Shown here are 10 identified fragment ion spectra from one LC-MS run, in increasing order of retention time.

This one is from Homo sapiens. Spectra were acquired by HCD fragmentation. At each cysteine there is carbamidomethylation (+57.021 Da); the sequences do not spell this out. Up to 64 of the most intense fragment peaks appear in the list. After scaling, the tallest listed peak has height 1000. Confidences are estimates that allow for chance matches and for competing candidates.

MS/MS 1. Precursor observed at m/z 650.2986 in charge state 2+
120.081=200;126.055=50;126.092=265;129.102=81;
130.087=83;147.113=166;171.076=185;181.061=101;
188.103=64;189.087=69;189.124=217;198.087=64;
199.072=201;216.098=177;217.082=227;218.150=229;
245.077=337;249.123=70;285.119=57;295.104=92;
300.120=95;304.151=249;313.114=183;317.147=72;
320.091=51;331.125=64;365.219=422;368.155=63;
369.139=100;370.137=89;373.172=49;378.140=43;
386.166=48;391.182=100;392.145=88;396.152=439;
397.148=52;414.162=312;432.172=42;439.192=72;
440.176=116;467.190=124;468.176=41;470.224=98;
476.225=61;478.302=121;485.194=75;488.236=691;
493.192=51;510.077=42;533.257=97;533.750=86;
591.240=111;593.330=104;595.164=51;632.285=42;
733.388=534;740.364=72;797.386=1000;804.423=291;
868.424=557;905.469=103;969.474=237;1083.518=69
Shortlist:
#1 ESNTAGM[Oxidation]DIFAK | 0.99
Modified residues: oxidation on M7
Theoretical neutral mass: 1298.5813 Da
Cleavages seen: 10 of 11
Source protein: Chloride intracellular channel protein 4 (CLIC4, Q9Y696)
Labelled peaks: 120.081 is immonium F | 129.102 is y1-H2O | 130.087 is y1-NH3 | 147.113 is y1 | 188.103 is NT-CO internal | 189.087 is a2 | 198.087 is NT-H2O internal | 199.072 is b2-H2O | 216.098 is NT internal | 217.082 is b2 | 218.150 is y2 | 313.114 is b3-H2O | 320.091 is GM[Oxidation]D internal | 331.125 is b3 | 365.219 is y3 | 414.162 is b4-H2O | 432.172 is b4 | 478.302 is y4 | 485.194 is b5-H2O | 533.257 is y10-H2O^2 | 533.750 is y10-NH3^2 | 593.330 is y5 | 733.388 is y7-CH4SO | 740.364 is y6 | 797.386 is y7 | 804.423 is y8-CH4SO | 868.424 is y8 | 905.469 is y9-CH4SO | 969.474 is y9 | 1083.518 is y10

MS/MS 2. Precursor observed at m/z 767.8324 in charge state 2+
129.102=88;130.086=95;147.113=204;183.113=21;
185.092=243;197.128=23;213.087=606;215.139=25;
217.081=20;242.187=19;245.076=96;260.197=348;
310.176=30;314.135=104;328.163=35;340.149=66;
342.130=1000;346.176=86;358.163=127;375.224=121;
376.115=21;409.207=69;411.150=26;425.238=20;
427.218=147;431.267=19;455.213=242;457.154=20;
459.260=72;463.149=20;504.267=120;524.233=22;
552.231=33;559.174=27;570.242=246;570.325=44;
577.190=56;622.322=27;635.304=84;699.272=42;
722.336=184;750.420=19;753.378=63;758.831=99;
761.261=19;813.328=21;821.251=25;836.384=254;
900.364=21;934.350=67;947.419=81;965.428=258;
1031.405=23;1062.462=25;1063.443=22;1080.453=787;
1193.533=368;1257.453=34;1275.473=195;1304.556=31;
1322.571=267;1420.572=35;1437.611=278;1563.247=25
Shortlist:
#1 PDEIDENSMEDIK | 0.99
Modified residues: none
Theoretical neutral mass: 1533.6505 Da
Cleavages seen: 12 of 12
Source protein: Chloride intracellular channel protein 4 (CLIC4, Q9Y696)
Labelled peaks: 129.102 is y1-H2O | 130.086 is y1-NH3 | 147.113 is y1 | 185.092 is a2 | 213.087 is b2 | 217.081 is DE-CO internal | 242.187 is y2-H2O | 245.076 is DE internal | 260.197 is y2 | 314.135 is a3 | 340.149 is DEI-H2O internal | 342.130 is b3 | 358.163 is DEI internal | 375.224 is y3 | 376.115 is MED internal | 427.218 is a4 | 455.213 is b4 | 463.149 is SMED internal | 504.267 is y4 | 552.231 is b5-H2O | 570.242 is b5 | 635.304 is y5 | 699.272 is b6 | 722.336 is y6 | 758.831 is precursor-H2O^2 | 813.328 is b7 | 836.384 is y7 | 900.364 is b8 | 947.419 is y8-H2O | 965.428 is y8 | 1031.405 is b9 | 1063.443 is y9-NH3 | 1080.453 is y9 | 1193.533 is y10 | 1257.453 is b11-H2O | 1275.473 is b11 | 1304.556 is y11-H2O | 1322.571 is y11 | 1420.572 is y12-NH3 | 1437.611 is y12

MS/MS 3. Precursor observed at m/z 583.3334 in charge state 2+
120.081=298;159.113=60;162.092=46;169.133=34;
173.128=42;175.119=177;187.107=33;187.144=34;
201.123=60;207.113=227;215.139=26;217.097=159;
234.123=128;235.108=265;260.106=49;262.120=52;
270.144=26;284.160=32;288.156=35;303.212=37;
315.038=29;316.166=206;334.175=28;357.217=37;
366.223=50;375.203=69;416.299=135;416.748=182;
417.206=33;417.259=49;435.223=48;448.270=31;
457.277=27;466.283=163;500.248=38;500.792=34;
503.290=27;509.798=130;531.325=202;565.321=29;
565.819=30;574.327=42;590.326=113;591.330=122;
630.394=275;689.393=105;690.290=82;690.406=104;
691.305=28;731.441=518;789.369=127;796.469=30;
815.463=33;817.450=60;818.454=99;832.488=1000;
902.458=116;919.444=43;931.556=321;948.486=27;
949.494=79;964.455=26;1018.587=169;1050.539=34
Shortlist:
#1 FSVTTVDLKR | 0.99
Modified residues: none
Theoretical neutral mass: 1164.6503 Da
Cleavages seen: 9 of 9
Source protein: Chloride intracellular channel protein 4 (CLIC4, Q9Y696)
Labelled peaks: 120.081 is immonium F | 159.113 is SV-CO internal | 173.128 is VT-CO internal | 175.119 is y1 | 187.107 is SV internal | 201.123 is VT internal | 207.113 is a2 | 217.097 is b2-H2O | 235.108 is b2 | 270.144 is SVT-H2O internal | 288.156 is SVT internal | 303.212 is y2 | 316.166 is b3-H2O | 334.175 is b3 | 357.217 is y6-H2O^2 | 366.223 is y6^2 | 416.299 is y3 | 416.748 is y7^2 | 435.223 is b4 | 457.277 is y8-H2O^2 | 466.283 is y8^2 | 500.792 is y9-H2O^2 | 509.798 is y9^2 | 531.325 is y4 | 574.327 is precursor-H2O^2 | 630.394 is y5 | 731.441 is y6 | 815.463 is y7-NH3 | 832.488 is y7 | 931.556 is y8 | 1018.587 is y9

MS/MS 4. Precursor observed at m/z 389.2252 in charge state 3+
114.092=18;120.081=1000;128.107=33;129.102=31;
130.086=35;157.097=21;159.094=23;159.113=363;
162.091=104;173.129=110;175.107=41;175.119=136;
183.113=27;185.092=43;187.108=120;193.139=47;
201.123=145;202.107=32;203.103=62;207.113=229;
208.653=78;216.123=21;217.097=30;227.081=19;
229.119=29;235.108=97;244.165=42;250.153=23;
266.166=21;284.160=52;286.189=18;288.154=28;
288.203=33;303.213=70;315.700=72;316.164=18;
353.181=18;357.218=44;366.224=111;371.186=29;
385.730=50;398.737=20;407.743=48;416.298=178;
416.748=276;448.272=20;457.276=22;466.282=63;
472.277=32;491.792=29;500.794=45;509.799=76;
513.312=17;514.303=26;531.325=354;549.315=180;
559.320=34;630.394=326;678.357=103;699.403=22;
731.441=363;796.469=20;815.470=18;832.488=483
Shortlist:
#1 FSVTTVDLKR | 0.99
Modified residues: none
Theoretical neutral mass: 1164.6503 Da
Cleavages seen: 9 of 9
Source protein: Chloride intracellular channel protein 4 (CLIC4, Q9Y696)
Labelled peaks: 120.081 is immonium F | 159.113 is SV-CO internal | 173.129 is VT-CO internal | 175.107 is TT-CO internal | 175.119 is y1 | 183.113 is VT-H2O internal | 185.092 is TT-H2O internal | 187.108 is SV internal | 201.123 is VT internal | 203.103 is TT internal | 207.113 is a2 | 208.653 is y3^2 | 217.097 is b2-H2O | 229.119 is DL internal | 235.108 is b2 | 266.166 is y4^2 | 286.189 is y2-NH3 | 288.154 is SVT internal | 303.213 is y2 | 315.700 is y5^2 | 316.164 is b3-H2O | 357.218 is y6-H2O^2 | 366.224 is y6^2 | 407.743 is y7-H2O^2 | 416.298 is y3 | 416.748 is y7^2 | 457.276 is y8-H2O^2 | 466.282 is y8^2 | 500.794 is y9-H2O^2 | 509.799 is y9^2 | 513.312 is y4-H2O | 514.303 is y4-NH3 | 531.325 is y4 | 630.394 is y5 | 731.441 is y6 | 832.488 is y7

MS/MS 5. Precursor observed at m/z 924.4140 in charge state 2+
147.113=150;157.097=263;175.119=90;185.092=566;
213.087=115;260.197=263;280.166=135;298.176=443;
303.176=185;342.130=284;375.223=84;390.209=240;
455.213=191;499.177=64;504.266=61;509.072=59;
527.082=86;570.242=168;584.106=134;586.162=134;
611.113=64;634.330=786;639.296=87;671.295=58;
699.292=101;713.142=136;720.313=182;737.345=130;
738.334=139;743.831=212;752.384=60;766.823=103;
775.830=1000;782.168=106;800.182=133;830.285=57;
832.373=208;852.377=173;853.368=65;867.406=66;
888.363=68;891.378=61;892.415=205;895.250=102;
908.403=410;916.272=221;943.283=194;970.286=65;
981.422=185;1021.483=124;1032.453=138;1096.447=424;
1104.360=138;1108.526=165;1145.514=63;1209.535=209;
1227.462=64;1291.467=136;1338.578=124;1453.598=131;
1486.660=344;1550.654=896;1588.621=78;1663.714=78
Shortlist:
#1 SPLPDEIDENSM[Oxidation]EDIK | 0.99
Modified residues: oxidation on M12
Theoretical neutral mass: 1846.8142 Da
Cleavages seen: 13 of 15
Source protein: Chloride intracellular channel protein 4 (CLIC4, Q9Y696)
Labelled peaks: 147.113 is y1 | 157.097 is a2 | 185.092 is b2 | 213.087 is PD internal | 260.197 is y2 | 280.166 is b3-H2O | 298.176 is b3 | 342.130 is PDE internal | 375.223 is y3 | 455.213 is LPDE internal | 504.266 is y4 | 570.242 is PDEID internal | 639.296 is b6 | 738.334 is y6 | 743.831 is y13-CH4SO^2 | 752.384 is b7 | 766.823 is y13-H2O^2 | 775.830 is y13^2 | 832.373 is y14^2 | 852.377 is y7 | 867.406 is b8 | 892.415 is precursor-CH4SO^2 | 981.422 is y8 | 1032.453 is y9-CH4SO | 1096.447 is y9 | 1209.535 is y10 | 1338.578 is y11 | 1453.598 is y12 | 1486.660 is y13-CH4SO | 1550.654 is y13 | 1588.621 is b14

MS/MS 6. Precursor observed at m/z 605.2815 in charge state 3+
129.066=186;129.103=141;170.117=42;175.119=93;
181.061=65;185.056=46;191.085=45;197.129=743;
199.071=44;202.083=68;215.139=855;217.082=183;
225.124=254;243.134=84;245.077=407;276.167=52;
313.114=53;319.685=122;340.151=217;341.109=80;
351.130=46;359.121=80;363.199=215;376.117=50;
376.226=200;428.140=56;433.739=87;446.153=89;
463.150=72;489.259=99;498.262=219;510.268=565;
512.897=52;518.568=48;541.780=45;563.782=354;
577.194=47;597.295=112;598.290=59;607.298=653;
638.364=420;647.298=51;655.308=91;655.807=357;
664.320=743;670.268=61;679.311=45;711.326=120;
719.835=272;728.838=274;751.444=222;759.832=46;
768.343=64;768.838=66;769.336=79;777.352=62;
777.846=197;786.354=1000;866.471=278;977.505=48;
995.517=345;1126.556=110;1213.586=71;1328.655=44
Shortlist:
#1 EIDENSMEDIKFSTR | 0.99
Modified residues: none
Theoretical neutral mass: 1812.8200 Da
Cleavages seen: 13 of 14
Source protein: Chloride intracellular channel protein 4 (CLIC4, Q9Y696)
Labelled peaks: 175.119 is y1 | 202.083 is NS internal | 215.139 is a2 | 217.082 is DE-CO internal | 225.124 is b2-H2O | 243.134 is b2 | 245.077 is DE internal | 276.167 is y2 | 319.685 is y5^2 | 340.151 is b3-H2O | 341.109 is DEN-H2O internal | 359.121 is DEN internal | 363.199 is y3 | 376.117 is MED internal | 376.226 is y6^2 | 433.739 is y7^2 | 446.153 is DENS internal | 463.150 is SMED internal | 489.259 is y8-H2O^2 | 498.262 is y8^2 | 510.268 is y4 | 563.782 is y9^2 | 598.290 is y10-H2O^2 | 607.298 is y10^2 | 638.364 is y5 | 655.308 is y11-H2O^2 | 655.807 is y11-NH3^2 | 664.320 is y11^2 | 670.268 is b6-H2O | 719.835 is y12-H2O^2 | 728.838 is y12^2 | 751.444 is y6 | 777.352 is y13-H2O^2 | 777.846 is y13-NH3^2 | 786.354 is y13^2 | 866.471 is y7 | 977.505 is y8-H2O | 995.517 is y8 | 1126.556 is y9 | 1213.586 is y10

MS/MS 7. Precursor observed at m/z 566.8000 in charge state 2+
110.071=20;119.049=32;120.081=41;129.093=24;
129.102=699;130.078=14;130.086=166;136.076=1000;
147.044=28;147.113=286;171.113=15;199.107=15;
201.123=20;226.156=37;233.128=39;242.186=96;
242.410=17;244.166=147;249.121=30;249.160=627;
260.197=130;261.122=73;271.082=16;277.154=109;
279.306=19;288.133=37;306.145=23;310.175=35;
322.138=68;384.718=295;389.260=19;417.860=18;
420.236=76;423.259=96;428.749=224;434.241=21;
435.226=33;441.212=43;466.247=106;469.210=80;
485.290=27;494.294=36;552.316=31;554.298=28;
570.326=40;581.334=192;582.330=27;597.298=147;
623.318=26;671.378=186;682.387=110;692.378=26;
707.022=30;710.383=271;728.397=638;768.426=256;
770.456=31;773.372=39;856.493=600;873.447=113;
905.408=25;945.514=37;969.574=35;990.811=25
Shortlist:
#1 [Acetyl]-FSKFSAYIK | 0.90
Modified residues: acetylation on the N-terminus
Theoretical neutral mass: 1131.5964 Da
Cleavages seen: 7 of 8
Source protein: Chloride intracellular channel protein 5 (CLIC5, Q9NZA1)
Labelled peaks: 120.081 is immonium F | 129.102 is y1-H2O | 130.086 is y1-NH3 | 136.076 is immonium Y | 147.113 is y1 | 242.186 is y2-H2O | 249.121 is a2 | 249.160 is YI-CO internal | 260.197 is y2 | 277.154 is YI internal | 288.133 is FSA-H2O internal | 306.145 is FSA internal | 322.138 is SAY internal | 420.236 is y7-NH3^2 | 423.259 is y3 | 428.749 is y7^2 | 434.241 is KFSA internal | 435.226 is SAYI internal | 469.210 is FSAY internal | 494.294 is y4 | 581.334 is y5 | 710.383 is y6-H2O | 728.397 is y6 | 856.493 is y7

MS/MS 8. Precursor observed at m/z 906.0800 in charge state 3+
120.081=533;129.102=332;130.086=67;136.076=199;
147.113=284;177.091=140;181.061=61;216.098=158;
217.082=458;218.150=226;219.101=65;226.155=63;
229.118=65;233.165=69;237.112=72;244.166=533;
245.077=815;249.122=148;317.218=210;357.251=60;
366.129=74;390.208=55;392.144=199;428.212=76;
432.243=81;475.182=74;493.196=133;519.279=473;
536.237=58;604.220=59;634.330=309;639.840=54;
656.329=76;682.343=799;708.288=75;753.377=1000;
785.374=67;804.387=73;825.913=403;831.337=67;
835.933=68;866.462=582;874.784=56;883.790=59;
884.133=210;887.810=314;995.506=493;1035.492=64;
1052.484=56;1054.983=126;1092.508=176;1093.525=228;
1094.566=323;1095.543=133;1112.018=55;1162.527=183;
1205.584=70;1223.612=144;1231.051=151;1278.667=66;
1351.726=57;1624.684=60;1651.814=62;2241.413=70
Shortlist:
#1 [Acetyl]-RDEFTNTCPSDKEVEIAYSDVAK | 0.90
Modified residues: acetylation on the N-terminus
Theoretical neutral mass: 2715.2334 Da
Cleavages seen: 13 of 22
Source protein: Chloride intracellular channel protein 4 (CLIC4, Q9Y696)
Labelled peaks: 120.081 is immonium F | 129.102 is y1-H2O | 130.086 is y1-NH3 | 136.076 is immonium Y | 147.113 is y1 | 216.098 is TN internal | 217.082 is DE-CO internal | 218.150 is y2 | 229.118 is EV internal | 245.077 is DE internal | 249.122 is FT internal | 317.218 is y3 | 366.129 is YSD internal | 392.144 is DEF internal | 428.212 is PSDK internal | 432.243 is y4 | 493.196 is DEFT internal | 519.279 is y5 | 656.329 is PSDKEV internal | 682.343 is y6 | 753.377 is y7 | 825.913 is y15^2 | 866.462 is y8 | 995.506 is y9 | 1054.983 is y19-H2O^2 | 1094.566 is y10 | 1223.612 is y11 | 1351.726 is y12

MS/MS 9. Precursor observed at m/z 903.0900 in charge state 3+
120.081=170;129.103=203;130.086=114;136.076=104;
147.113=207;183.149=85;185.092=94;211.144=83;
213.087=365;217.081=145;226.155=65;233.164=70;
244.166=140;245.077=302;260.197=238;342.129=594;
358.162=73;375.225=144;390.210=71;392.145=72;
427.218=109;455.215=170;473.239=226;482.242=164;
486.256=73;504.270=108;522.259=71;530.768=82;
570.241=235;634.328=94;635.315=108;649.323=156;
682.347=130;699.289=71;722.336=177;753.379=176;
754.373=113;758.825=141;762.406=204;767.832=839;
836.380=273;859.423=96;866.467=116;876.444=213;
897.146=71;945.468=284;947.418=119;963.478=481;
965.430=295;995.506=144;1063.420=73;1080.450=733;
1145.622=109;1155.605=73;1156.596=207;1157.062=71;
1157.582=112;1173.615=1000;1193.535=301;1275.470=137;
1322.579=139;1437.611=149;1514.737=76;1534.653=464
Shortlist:
#1 KLDEYLNSPLPDEIDENSMEDIK | 0.99
Modified residues: none
Theoretical neutral mass: 2706.2582 Da
Cleavages seen: 19 of 22
Source protein: Chloride intracellular channel protein 4 (CLIC4, Q9Y696)
Labelled peaks: 129.103 is y1-H2O | 130.086 is y1-NH3 | 136.076 is immonium Y | 147.113 is y1 | 183.149 is PL-CO internal | 185.092 is SP internal | 211.144 is PL internal | 213.087 is PD internal | 217.081 is DE-CO internal | 245.077 is DE internal | 260.197 is y2 | 342.129 is PDE internal | 358.162 is LDE internal | 375.225 is y3 | 455.215 is LPDE internal | 473.239 is b8-H2O^2 | 482.242 is b8^2 | 486.256 is b4 | 504.270 is y4 | 522.259 is b9-NH3^2 | 530.768 is b9^2 | 570.241 is PDEID internal | 635.315 is y5 | 649.323 is b5 | 722.336 is y6 | 758.825 is y13-H2O^2 | 762.406 is b6 | 767.832 is y13^2 | 836.380 is y7 | 859.423 is b7-NH3 | 876.444 is b7 | 945.468 is b8-H2O | 947.418 is y8-H2O | 963.478 is b8 | 965.430 is y8 | 1063.420 is y9-NH3 | 1080.450 is y9 | 1145.622 is a10 | 1155.605 is b10-H2O | 1156.596 is b10-NH3 | 1173.615 is b10 | 1193.535 is y10 | 1322.579 is y11 | 1437.611 is y12 | 1514.737 is b13 | 1534.653 is y13

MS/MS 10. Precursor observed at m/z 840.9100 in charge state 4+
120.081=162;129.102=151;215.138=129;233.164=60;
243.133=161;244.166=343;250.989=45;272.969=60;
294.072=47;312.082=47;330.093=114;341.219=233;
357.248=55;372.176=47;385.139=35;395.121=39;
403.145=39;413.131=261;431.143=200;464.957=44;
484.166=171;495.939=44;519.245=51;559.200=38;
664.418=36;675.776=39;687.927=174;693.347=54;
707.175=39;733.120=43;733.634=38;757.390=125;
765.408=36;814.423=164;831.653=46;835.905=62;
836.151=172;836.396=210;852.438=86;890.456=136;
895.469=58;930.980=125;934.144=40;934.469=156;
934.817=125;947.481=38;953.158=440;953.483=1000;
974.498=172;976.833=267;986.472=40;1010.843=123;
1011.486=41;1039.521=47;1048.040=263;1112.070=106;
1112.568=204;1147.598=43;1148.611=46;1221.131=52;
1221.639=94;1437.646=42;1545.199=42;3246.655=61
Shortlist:
#1 ESN[Deamidated]TAGMDIFAKFSAYIKNSRPEANEALER | 0.85
#2 other | 0.15
Modified residues: deamidation on N3
Theoretical neutral mass: 3359.6092 Da
Cleavages seen: 13 of 29
Source protein: Chloride intracellular channel protein 4 (CLIC4, Q9Y696)
Labelled peaks: 120.081 is immonium F | 693.347 is y12^2 | 757.390 is y13^2 | 765.408 is y20^3 | 814.423 is y21^3 | 836.396 is precursor-H2O^4 | 890.456 is y23^3 | 895.469 is y15^2 | 930.980 is y16^2 | 934.144 is y24^3 | 953.158 is y25^3 | 974.498 is y17^2 | 976.833 is y26^3 | 1011.486 is y9-NH3 | 1039.521 is y18-NH3^2 | 1048.040 is y18^2 | 1112.070 is y19^2 | 1112.568 is y19^2 M+1 | 1147.598 is y20^2 | 1221.131 is y21^2 | 1221.639 is y21^2 M+1